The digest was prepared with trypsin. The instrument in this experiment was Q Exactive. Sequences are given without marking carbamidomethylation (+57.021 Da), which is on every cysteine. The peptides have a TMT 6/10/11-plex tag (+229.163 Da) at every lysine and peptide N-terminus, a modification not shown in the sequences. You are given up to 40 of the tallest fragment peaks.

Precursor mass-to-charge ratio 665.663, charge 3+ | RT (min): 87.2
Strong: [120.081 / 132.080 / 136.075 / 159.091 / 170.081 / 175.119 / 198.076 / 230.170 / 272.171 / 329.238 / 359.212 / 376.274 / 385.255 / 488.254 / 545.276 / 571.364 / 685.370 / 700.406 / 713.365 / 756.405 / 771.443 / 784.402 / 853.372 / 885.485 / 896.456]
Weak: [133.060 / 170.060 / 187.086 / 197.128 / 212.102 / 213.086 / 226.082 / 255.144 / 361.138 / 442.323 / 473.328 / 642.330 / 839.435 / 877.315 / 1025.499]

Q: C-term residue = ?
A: R (arginine).

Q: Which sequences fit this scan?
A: EEGPAAWEGPNQDLPR (99%)

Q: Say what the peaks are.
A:
| m/z | ion |
|---|---|
| 159.091 | immonium W |
| 175.119 | y1+ |
| 212.102 | internal PN |
| 230.170 | whole tag |
| 255.144 | y2-NH3+ |
| 272.171 | y2+ |
| 359.212 | b1+ |
| 385.255 | y3+ |
| 488.254 | b2+ |
| 545.276 | b3+ |
| 642.330 | b4+ |
| 685.370 | a5+ |
| 713.365 | b5+ |
| 756.405 | a6+ |
| 784.402 | b6+ |
| 839.435 | y7+ |
| 896.456 | y8+ |
| 1025.499 | y9+ |